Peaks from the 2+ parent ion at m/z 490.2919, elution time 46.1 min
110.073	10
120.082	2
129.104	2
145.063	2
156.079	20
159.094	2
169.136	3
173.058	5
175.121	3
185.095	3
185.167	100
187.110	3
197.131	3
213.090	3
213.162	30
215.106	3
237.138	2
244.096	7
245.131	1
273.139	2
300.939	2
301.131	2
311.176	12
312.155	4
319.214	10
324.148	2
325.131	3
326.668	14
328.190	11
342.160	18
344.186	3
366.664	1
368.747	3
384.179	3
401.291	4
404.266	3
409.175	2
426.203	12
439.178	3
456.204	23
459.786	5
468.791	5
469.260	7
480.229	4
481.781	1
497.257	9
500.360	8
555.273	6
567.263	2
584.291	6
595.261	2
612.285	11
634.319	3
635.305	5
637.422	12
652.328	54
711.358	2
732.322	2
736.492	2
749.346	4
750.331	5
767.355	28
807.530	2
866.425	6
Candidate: [Carbamyl]-EAVHVILR - 40%
Observed mass: 978.569 Da
Ions assigned:
| m/z | ion |
|---|---|
| 110.073 | imm. H |
| 145.063 | a1 |
| 173.058 | b1 |
| 175.121 | y1 |
| 244.096 | b2 |
| 319.214 | y5^2+ |
| 368.747 | y6^2+ |
| 401.291 | y3 |
| 404.266 | y7^2+ |
| 480.229 | b4 |
| 481.781 | p-17^2+ |
| 500.360 | y4 |
| 637.422 | y5 |
| 736.492 | y6 |
| 807.530 | y7 |

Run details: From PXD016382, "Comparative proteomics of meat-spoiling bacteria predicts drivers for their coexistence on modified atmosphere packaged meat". Sample conditions: material: bacterial cells; medium: meat simulation medium; time: exponential growth phase. The proteins were cleaved with trypsin. Peptides were fragmented with HCD and the spectra were recorded on Q Exactive HF-X.